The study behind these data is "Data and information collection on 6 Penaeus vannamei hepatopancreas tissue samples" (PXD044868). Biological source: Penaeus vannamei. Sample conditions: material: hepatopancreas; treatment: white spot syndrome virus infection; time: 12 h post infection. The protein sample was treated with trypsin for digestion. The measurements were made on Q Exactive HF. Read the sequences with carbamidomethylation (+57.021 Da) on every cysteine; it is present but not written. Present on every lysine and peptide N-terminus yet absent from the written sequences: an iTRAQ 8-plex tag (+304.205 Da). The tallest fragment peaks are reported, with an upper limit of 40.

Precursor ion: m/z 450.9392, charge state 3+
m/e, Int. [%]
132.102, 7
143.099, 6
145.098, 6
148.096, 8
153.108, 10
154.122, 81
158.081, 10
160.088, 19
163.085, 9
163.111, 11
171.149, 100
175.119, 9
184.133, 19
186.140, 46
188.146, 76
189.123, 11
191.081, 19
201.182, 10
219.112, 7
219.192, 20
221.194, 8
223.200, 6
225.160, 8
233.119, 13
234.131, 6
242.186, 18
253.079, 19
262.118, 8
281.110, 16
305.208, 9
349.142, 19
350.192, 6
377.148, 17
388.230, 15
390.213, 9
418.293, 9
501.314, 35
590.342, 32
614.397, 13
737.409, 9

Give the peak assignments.
m/z 501.314: y4
m/z 590.342: b3
m/z 388.230: y3
m/z 614.397: y5
m/z 175.119: y1
m/z 737.409: b4
m/z 418.293: b1

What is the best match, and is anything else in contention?
LGDFLINVR
How sure: confident

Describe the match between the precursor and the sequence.
The calculated m/z comes out at 450.9397, for an error of -1.2 ppm.